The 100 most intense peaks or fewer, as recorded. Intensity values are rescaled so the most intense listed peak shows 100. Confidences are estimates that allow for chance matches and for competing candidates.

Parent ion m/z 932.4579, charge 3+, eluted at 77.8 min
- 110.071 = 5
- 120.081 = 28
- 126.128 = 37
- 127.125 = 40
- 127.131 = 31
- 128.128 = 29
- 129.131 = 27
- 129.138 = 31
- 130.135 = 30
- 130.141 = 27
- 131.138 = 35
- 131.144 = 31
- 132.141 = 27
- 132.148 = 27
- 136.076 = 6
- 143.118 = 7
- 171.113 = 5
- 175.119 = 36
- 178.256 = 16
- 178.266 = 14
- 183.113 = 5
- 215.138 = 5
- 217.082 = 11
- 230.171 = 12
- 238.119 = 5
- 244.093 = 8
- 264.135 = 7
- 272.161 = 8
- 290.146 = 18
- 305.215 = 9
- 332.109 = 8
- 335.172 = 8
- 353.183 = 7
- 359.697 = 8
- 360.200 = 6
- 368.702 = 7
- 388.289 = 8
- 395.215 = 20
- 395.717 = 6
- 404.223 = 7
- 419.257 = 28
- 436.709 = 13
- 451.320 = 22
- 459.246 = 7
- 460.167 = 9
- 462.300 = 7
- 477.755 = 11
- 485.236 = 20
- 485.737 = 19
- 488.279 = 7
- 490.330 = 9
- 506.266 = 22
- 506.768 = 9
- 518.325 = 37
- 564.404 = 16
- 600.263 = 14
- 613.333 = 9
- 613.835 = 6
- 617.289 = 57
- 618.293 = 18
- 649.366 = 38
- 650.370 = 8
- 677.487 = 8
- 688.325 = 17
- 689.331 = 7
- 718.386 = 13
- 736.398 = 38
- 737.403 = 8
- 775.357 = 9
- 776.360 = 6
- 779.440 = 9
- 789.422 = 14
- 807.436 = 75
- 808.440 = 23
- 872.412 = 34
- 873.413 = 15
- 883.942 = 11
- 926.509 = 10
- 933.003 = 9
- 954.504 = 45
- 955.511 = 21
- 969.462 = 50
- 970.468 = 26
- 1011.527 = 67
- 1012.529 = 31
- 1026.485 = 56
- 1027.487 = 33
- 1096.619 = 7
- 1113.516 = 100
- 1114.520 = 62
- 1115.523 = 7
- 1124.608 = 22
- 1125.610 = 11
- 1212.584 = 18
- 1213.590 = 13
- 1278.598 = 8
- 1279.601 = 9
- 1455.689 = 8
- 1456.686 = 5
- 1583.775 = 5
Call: (+304.21)-NVMSAFGLTDDQVSGPPSAPTEDR [very high, 99%]
Modified residues: a TMTpro tag on the N-terminus; Monoisotopic mass: 2794.3404 Da; Error: +4.1 ppm; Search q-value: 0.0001; Protein's organism: Mus musculus; Order taken from the database: T9-Q12, P20-E22
Interpreted peaks: 175.119 is y1+ | 290.146 is y2+ | 617.289 is y5+ | 688.325 is y6+ | 775.357 is y7+ | 872.412 is y8+ | 436.709 is y8++ | 969.462 is y9+ | 485.236 is y9++ | 1026.485 is y10+ | 1113.516 is y11+ | 1212.584 is y12+ | 419.257 is b1+ | 518.325 is b2+ | 649.366 is b3+ | 736.398 is b4+ | 807.436 is b5+ | 954.504 is b6+ | 1011.527 is b7+ | 1124.608 is b8+ | 1583.775 is b12+ | 600.263 is y5-NH3+ | 718.386 is b4-H2O+ | 789.422 is b5-H2O+ | 490.330 is a2+ | 779.440 is a5+ | 926.509 is a6+ | 1096.619 is a8+ | 143.118 is int(GL-CO) | 171.113 is int(GL) | 215.138 is int(LT) | 217.082 is int(TD) | 244.093 is int(DQ) | 272.161 is int(GLT) | 332.109 is int(TDD) | 353.183 is int(PPSA) | 460.167 is int(TDDQ) | 120.081 is imm(F) | 305.215 is tag ion | 126.128 is reporter | 127.125 is reporter | 127.131 is reporter | 128.128 is reporter | 129.131 is reporter | 129.138 is reporter | 130.135 is reporter | 130.141 is reporter | 131.138 is reporter | 131.144 is reporter | 132.141 is reporter | 132.148 is reporter | 485.737 is y9++ isotope | 618.293 is y5+ isotope | 650.370 is b3+ isotope | 689.331 is y6+ isotope | 737.403 is b4+ isotope | 776.360 is y7+ isotope | 808.440 is b5+ isotope | 873.413 is y8+ isotope | 955.511 is b6+ isotope | 970.468 is y9+ isotope | 1012.529 is b7+ isotope | 1027.487 is y10+ isotope | 1114.520 is y11+ isotope | 1115.523 is y11+ 2nd isotope | 1125.610 is b8+ isotope | 1213.590 is y12+ isotope

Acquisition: The sample under study is from Mus musculus. Sample conditions: material: heart. Protein digestion was performed with trypsin. For these measurements the instrument was Orbitrap Fusion Lumos and fragmentation was done by HCD.